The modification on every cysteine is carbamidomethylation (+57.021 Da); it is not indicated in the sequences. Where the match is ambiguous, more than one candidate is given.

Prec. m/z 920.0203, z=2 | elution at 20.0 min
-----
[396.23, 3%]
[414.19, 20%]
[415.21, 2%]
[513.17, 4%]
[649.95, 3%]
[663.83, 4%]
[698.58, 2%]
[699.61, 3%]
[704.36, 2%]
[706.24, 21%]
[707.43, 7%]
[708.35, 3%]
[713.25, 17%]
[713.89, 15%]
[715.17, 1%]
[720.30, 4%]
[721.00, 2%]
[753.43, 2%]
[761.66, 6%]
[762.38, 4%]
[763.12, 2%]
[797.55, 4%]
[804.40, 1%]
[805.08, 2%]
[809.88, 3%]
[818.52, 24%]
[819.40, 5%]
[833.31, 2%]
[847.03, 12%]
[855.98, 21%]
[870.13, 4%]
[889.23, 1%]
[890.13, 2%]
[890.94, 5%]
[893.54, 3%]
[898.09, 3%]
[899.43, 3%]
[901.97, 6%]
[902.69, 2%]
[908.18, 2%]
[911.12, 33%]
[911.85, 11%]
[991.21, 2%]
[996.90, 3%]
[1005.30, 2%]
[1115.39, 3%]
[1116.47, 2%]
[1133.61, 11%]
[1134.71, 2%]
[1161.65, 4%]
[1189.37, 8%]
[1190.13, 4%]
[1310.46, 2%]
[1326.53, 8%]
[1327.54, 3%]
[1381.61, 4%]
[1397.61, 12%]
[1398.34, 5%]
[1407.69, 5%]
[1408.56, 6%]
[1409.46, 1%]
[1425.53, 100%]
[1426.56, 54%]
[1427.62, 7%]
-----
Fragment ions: 414.19 [y4+], 513.17 [y5+], 1133.61 [y11+], 706.24 [b6+], 1189.37 [b11+], 1326.53 [b12+], 1425.53 [b13+], 713.25 [b13++], 818.52 [b15++], 847.03 [b16++], 396.23 [y4-H2O+], 1407.69 [b13-H2O+], 1408.56 [b13-NH3+], 1397.61 [a13+], 911.12 [precursor-H2O++], 911.85 [precursor-NH3++], 415.21 [y4+ iso1], 707.43 [b6+ iso1], 1134.71 [y11+ iso1], 1327.54 [b12+ iso1], 1409.46 [b13-NH3+ iso1], 1426.56 [b13+ iso1]
Best hit: VTYRADKAGNIHVPIGK
Confidence: almost certain
PTMs: none
Precursor mass error: +5.3 ppm
Matched intensity: 70%
Backbone bonds with an ion: 6 of 16
From protein: Large ribosomal subunit protein uL1 (rplA, A0A2T5IJB3)
Precursor neutral mass: 1838.026 Da
Order taken from the database: V1-D6, K7-I11, P14-I15

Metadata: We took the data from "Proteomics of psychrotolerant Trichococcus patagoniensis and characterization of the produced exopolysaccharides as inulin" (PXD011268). The sample is from Trichococcus patagoniensis. Sample conditions: strain: DSM 18806T; material: cells; treatment: growth at 30 °C; extract: French press lysate, in-gel tryptic digest; fraction: gel slice c. Enzyme used for proteolysis: trypsin. Instrument: LTQ Orbitrap, CID. Fragment tolerance: 0.5 m/z.